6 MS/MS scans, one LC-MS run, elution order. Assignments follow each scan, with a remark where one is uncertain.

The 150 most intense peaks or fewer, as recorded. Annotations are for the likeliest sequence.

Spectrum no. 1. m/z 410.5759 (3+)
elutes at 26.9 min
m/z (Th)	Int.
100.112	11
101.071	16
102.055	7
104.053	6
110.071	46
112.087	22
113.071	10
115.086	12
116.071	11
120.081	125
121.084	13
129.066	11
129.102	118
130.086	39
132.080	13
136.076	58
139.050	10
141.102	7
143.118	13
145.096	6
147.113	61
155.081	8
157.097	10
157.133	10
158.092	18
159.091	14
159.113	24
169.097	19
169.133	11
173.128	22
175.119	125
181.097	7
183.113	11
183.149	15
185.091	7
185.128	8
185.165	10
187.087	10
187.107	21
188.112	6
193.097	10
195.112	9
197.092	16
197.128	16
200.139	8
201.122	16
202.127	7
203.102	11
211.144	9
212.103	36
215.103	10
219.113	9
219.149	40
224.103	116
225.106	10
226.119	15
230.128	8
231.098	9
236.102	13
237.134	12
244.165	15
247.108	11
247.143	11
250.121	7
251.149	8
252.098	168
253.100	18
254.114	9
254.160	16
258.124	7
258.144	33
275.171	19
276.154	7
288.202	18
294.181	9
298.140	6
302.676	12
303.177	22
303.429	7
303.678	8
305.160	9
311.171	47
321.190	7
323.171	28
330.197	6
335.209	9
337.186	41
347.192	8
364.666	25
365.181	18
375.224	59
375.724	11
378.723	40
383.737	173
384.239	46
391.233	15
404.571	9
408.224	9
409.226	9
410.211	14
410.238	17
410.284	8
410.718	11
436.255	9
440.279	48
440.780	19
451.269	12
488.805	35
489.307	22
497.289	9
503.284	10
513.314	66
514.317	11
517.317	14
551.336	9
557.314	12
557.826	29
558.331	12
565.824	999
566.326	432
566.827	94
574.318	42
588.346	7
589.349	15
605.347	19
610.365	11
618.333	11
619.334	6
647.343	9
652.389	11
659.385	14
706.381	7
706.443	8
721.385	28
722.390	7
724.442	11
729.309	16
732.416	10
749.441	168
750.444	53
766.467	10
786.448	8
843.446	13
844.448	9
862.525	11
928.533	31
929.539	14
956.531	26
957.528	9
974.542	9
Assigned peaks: 565.824 y10²⁺, 566.326 y10²⁺ 13C, 383.737 y6²⁺, 252.098 internal D(-h2o)GP, 749.441 y6-NH3, 175.119 y1, 566.827 y10²⁺ 13C2, 513.314 y4, 375.224 y6-NH3²⁺, 750.444 y6-NH3 13C, 440.279 y7²⁺, 384.239 y6²⁺ 13C, 488.805 y8²⁺, 112.087 imm(R-NH3), 489.307 y8²⁺ 13C, 440.780 y7²⁺ 13C, 169.097 a2, 253.100 internal D(-h2o)GP 13C, 288.202 y2, 365.181 internal D(-h2o)GPL, 158.092 y1-NH3, 254.160 internal PR, 197.092 b2, 101.071 imm(Q), 226.119 a3, 183.149 internal PL-CO, 517.317 y9²⁺, 236.102 b3-H2O, 557.314 y10-NH3²⁺, 862.525 y7-NH3, 375.724 y6-NH3²⁺ 13C, 514.317 y4 13C, 652.389 y5-NH3, 766.467 y6, 211.144 internal PL, 335.209 y5²⁺, 254.114 b3, 404.571 precursor-H2O³⁺, 155.081 internal GP
Best match: VD(-h2o)GPLPRPQLR - strong
Theoretical neutral mass: 1228.7040 Da
Cleavages seen: 9 of 10

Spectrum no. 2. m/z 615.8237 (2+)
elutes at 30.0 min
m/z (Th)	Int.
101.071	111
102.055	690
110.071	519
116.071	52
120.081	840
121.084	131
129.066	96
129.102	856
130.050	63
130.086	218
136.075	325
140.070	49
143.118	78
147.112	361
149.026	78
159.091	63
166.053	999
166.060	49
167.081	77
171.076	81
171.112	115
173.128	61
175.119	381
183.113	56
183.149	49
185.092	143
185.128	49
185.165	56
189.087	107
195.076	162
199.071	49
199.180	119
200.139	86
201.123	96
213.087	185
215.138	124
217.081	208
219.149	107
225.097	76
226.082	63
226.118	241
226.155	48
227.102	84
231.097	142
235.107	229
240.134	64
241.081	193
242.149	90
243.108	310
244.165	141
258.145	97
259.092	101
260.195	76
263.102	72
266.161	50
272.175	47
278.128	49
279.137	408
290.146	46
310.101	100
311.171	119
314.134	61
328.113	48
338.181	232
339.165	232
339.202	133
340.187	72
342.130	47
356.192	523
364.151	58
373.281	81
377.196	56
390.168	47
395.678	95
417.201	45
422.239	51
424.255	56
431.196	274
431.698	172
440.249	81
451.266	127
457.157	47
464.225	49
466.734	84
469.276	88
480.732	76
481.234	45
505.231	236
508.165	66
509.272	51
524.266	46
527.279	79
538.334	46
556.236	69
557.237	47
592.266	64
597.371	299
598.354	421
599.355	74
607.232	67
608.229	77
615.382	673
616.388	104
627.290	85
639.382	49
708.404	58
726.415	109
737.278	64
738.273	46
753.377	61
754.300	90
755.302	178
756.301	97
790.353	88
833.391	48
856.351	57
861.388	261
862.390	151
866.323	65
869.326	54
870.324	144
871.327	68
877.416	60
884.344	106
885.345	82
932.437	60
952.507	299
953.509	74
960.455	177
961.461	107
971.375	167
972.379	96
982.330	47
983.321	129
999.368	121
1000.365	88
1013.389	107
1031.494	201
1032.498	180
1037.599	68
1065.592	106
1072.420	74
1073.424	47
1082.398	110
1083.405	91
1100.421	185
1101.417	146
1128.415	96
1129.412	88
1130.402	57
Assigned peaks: 166.053 y1, 102.055 imm(E), 279.137 y2, 952.507 b9, 505.231 y4, 215.138 y2-CH4SO, 101.071 imm(Q), 726.415 b7, 1065.592 b10, 200.139 b2, 953.509 b9 13C, 1037.599 a10, 592.266 y5, 708.404 b7-H2O, 183.113 b2-NH3, 639.382 b6, 390.168 y3-H2O, 538.334 b5
Best match: KAPQLTSPELM(ox) - very strong
Theoretical neutral mass: 1229.6326 Da
Cleavages seen: 6 of 10
Cleavage: one end was not made by the enzyme

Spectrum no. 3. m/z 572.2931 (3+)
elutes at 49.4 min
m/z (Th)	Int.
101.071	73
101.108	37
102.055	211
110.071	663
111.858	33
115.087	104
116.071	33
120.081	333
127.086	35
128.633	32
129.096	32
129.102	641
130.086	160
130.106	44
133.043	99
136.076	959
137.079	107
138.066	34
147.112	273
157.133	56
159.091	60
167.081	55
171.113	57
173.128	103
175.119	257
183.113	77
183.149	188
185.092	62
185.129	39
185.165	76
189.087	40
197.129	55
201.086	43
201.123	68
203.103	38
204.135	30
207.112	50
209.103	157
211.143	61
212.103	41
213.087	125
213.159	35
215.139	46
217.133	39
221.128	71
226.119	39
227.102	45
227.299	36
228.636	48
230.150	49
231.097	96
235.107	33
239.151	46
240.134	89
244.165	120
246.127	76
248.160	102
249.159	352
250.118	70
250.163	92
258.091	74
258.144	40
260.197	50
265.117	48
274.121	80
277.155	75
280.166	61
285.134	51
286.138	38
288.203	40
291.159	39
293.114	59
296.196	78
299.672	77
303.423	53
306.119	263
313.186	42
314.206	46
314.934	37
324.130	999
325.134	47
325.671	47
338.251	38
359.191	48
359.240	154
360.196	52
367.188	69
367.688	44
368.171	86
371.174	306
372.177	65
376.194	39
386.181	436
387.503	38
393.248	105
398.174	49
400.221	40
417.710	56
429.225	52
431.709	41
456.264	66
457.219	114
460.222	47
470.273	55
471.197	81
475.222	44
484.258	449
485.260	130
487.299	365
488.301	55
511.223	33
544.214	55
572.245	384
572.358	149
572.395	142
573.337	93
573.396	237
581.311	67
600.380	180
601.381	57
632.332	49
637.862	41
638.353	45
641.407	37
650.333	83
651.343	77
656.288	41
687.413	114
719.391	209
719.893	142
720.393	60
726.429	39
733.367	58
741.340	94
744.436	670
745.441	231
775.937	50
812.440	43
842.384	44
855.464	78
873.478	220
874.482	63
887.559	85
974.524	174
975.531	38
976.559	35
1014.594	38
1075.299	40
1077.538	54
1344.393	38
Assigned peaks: 744.436 y7, 484.258 b4, 487.299 y4, 371.174 b3, 175.119 y1, 745.441 y7 13C, 873.478 y8, 102.055 imm(E), 183.149 a2, 600.380 y5, 974.524 y9, 359.240 y3, 485.260 b4 13C, 687.413 y6, 133.043 imm(C(cam)), 741.340 b6, 240.134 internal GSI-H2O, 855.464 y8-H2O, 101.071 imm(Q), 581.311 b5, 456.264 a4, 372.177 b3 13C, 874.482 y8 13C, 211.143 b2, 601.381 y5 13C, 488.301 y4 13C, 470.273 y4-NH3, 842.384 b7, 313.186 internal IQA, 258.144 internal GSI, 400.221 internal SIQA, 288.203 y2, 726.429 y7-H2O, 975.531 y9 13C
Best match: PIC(cam)LPC(cam)TEGSIQALR - very strong
Theoretical neutral mass: 1713.8542 Da
Cleavages seen: 13 of 14

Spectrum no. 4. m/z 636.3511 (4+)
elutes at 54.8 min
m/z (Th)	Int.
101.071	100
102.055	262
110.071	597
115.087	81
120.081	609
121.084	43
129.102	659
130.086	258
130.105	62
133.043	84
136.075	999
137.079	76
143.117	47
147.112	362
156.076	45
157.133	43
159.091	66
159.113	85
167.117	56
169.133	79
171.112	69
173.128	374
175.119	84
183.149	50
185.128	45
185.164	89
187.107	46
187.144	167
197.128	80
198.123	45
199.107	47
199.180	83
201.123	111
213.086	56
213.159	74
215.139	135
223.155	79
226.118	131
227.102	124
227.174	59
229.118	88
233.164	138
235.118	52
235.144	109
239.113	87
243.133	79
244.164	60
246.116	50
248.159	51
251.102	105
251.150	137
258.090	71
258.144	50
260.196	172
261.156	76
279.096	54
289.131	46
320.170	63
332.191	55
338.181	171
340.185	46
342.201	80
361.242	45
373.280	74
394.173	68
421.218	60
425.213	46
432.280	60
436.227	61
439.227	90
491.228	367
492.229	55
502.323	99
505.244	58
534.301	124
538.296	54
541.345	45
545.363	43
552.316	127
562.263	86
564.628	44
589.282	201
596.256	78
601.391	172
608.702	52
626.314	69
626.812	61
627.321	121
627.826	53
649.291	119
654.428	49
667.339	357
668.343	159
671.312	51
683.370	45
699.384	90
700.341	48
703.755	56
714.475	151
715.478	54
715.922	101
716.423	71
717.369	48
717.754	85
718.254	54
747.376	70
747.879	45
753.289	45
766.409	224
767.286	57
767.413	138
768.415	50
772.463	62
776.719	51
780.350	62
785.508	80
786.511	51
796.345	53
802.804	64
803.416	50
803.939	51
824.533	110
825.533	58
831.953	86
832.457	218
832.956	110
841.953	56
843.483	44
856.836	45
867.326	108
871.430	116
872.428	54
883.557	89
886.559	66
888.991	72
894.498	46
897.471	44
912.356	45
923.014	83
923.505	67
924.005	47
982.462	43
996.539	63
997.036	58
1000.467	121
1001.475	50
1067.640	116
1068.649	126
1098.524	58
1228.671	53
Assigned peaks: 129.102 y1-H2O, 110.071 imm(H), 147.112 y1, 667.339 b6, 102.055 imm(E), 130.086 y1-NH3, 766.409 b7, 832.457 y16²⁺ 13C, 260.196 y2, 338.181 b3, 668.343 b6 13C, 767.413 b7 13C, 251.150 b2, 1068.649 y10 13C, 1067.640 y10, 832.956 y16²⁺ 13C2, 101.071 imm(Q), 883.557 y8, 831.953 y16²⁺, 133.043 imm(C(cam)), 342.201 internal LEV, 223.155 a2, 320.170 b3-H2O, 130.105 y1-H2O 13C, 432.280 y4, 538.296 b5, 768.415 b7 13C2, 425.213 b4, 361.242 y3, 545.363 y5
Best match: HISSLEVIGAGLHC(cam)PSPQLIATLK via the M+1 peak - strong
Theoretical neutral mass: 2540.3785 Da
Cleavages seen: 14 of 23

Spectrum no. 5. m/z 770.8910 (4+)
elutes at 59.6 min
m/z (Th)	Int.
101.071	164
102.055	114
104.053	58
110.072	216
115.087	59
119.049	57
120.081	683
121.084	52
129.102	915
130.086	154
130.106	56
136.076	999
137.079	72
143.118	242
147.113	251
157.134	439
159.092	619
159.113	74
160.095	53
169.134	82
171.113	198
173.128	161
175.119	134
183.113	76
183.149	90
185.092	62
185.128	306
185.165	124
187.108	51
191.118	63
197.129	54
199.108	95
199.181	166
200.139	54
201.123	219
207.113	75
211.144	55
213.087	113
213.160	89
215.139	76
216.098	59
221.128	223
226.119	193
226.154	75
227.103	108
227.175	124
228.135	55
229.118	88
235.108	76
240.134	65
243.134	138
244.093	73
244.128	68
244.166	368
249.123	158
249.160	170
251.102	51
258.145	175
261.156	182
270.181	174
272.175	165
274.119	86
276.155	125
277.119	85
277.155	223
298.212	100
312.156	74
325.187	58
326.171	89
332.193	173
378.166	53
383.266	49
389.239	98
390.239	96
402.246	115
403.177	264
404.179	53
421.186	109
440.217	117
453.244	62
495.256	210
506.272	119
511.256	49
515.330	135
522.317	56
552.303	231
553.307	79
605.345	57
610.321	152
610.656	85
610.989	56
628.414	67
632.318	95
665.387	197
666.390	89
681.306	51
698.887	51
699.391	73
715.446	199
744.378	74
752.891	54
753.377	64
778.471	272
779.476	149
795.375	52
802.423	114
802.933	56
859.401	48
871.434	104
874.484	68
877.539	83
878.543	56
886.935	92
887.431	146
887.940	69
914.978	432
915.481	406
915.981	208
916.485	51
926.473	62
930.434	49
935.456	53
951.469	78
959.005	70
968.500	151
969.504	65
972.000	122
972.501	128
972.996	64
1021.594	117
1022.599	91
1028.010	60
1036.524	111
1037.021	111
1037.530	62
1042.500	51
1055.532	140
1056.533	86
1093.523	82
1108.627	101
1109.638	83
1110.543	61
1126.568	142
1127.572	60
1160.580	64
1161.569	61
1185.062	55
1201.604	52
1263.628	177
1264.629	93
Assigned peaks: 136.076 imm(Y), 129.102 y1-H2O, 120.081 imm(F), 157.134 a2, 185.128 b2, 778.471 y6, 147.113 y1, 552.303 y4, 110.072 imm(H), 665.387 y5, 226.119 internal GSV-H2O, 258.145 y2-H2O, 101.071 imm(Q), 130.086 y1-NH3, 779.476 y6 13C, 887.431 b15²⁺, 1055.532 b9-H2O, 276.155 y2, 1021.594 y9, 102.055 imm(E), 1108.627 y10, 298.212 b3, 389.239 y3, 390.239 internal LLY, 1022.599 y9 13C, 666.390 y5 13C, 1056.533 b9-H2O 13C, 1109.638 y10 13C, 877.539 y7, 553.307 y4 13C, 137.079 imm(Y) 13C, 887.940 b15²⁺ 13C, 244.128 internal GSV, 926.473 b8, 216.098 internal ASG, 878.543 y7 13C, 130.106 y1-H2O 13C, 752.891 y14-NH3²⁺, 121.084 imm(F) 13C, 1201.604 b10
Best match: ALLFTHDQFQDKN(deam)VDQASGSVLLYLEK - weak or ALLFTHDQFQDKNVDQ(deam)ASGSVLLYLEK - very weak or ALLFTHDQFQ(deam)DKNVDQASGSVLLYLEK - very weak
The doubt is over which residue is modified.

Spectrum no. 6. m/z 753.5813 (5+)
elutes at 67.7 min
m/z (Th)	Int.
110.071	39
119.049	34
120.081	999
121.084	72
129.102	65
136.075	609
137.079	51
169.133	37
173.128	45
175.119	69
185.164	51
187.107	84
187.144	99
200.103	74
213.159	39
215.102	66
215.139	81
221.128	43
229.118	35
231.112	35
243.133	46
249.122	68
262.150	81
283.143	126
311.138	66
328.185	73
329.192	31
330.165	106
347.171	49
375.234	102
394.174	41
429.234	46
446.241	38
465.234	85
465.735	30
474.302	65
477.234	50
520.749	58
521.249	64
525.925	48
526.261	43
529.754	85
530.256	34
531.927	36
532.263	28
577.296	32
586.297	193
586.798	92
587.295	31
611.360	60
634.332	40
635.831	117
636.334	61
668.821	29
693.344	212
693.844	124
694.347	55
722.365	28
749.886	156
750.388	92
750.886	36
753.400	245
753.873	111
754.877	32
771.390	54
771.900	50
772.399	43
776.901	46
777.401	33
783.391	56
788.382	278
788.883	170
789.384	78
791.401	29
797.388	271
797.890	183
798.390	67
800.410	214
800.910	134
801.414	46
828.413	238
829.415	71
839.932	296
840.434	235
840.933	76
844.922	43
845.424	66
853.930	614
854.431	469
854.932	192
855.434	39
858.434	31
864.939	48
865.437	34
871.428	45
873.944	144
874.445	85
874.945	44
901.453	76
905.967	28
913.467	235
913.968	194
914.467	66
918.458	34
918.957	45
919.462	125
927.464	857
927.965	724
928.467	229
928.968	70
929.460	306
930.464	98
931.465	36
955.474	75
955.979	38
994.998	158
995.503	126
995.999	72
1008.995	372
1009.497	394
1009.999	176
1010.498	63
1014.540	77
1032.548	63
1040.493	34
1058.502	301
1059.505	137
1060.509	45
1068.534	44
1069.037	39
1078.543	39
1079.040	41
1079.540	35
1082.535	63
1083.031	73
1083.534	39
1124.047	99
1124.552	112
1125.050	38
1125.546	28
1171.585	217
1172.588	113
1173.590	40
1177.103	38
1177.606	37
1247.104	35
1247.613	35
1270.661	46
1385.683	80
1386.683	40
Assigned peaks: 120.081 imm(F), 927.464 b17²⁺, 927.965 b17²⁺ 13C, 853.930 b16²⁺, 136.075 imm(Y), 854.431 b16²⁺ 13C, 1009.497 b18²⁺ 13C, 1008.995 b18²⁺, 929.460 y8, 1058.502 y9, 788.382 b15-H2O²⁺, 797.388 b15²⁺, 828.413 y7, 928.467 b17²⁺ 13C2, 1171.585 y10, 800.410 y14²⁺, 693.344 y12²⁺, 586.297 y10²⁺, 854.932 b16²⁺ 13C2, 797.890 b15²⁺ 13C, 1009.999 b18²⁺ 13C2, 788.883 b15-H2O²⁺ 13C, 749.886 y13²⁺, 873.944 y15²⁺, 1059.505 y9 13C, 800.910 y14²⁺ 13C, 283.143 internal FY-CO, 919.462 b17-NH3²⁺ 13C, 693.844 y12²⁺ 13C, 635.831 y11²⁺, 1172.588 y10 13C, 1124.552 b20-H2O²⁺ 13C, 330.165 internal TLD, 375.234 y3, 187.144 internal TL-CO, 1124.047 b20-H2O²⁺, 930.464 y8 13C, 586.798 y10²⁺ 13C, 750.388 y13²⁺ 13C, 874.445 y15²⁺ 13C, 465.234 y8²⁺, 529.754 y9²⁺, 187.107 b2, 262.150 y2, 215.139 internal TL, 1385.683 y12, 789.384 b15-H2O²⁺ 13C2, 955.474 y16²⁺, 1083.031 b19²⁺ 13C, 328.185 internal LDV, 121.084 imm(F) 13C, 829.415 y7 13C, 928.968 b17²⁺ 13C3, 175.119 y1, 249.122 internal FT, 798.390 b15²⁺ 13C2, 215.102 internal DV, 311.138 internal FY, 845.424 b16-NH3²⁺, 474.302 y4, 521.249 y9-H2O²⁺ 13C, 1010.498 b18²⁺ 13C3, 1082.535 b19²⁺, 636.334 y11²⁺ 13C, 611.360 y5, 520.749 y9-H2O²⁺, 694.347 y12²⁺ 13C2, 771.390 y6, 185.164 internal VL-CO, 137.079 imm(Y) 13C, 477.234 internal FTLD, 864.939 y15-H2O²⁺, 1270.661 y11, 801.414 y14²⁺ 13C2, 243.133 internal LE, 429.234 internal TLDV, 1060.509 y9 13C2, 918.957 b17-NH3²⁺, 874.945 y15²⁺ 13C2, 221.128 internal FT-CO, 772.399 y6 13C, 844.922 b16-H2O²⁺, 1173.590 y10 13C2, 1386.683 y12 13C, 1083.534 b19²⁺ 13C2, 110.071 imm(H), 855.434 b16²⁺ 13C3, 213.159 internal VL, 955.979 y16²⁺ 13C, 1125.050 b20-H2O²⁺ 13C2, 931.465 y8 13C2, 750.886 y13²⁺ 13C2, 531.927 b15³⁺, 1247.613 b22²⁺ 13C, 1247.104 b22²⁺, 231.112 internal FT-H2O, 229.118 internal LD, 1040.493 y9-H2O, 530.256 y9²⁺ 13C, 865.437 y15-H2O²⁺ 13C, 918.458 b17-H2O²⁺, 577.296 y10-H2O²⁺, 587.295 y10²⁺ 13C2, 465.735 y8²⁺ 13C, 668.821 b12²⁺, 791.401 y14-H2O²⁺, 1125.546 b20-H2O²⁺ 13C3, 532.263 b15³⁺ 13C
Best match: VSDAREHRQEAGLGSLFYFTLDVLETGC(cam)HVLSR via the M+1 peak - very strong
Theoretical neutral mass: 3761.8584 Da
Cleavages seen: 20 of 32

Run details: Proteins were proteolysed with trypsin. The experiment used Q Exactive HF-X as its mass spectrometer.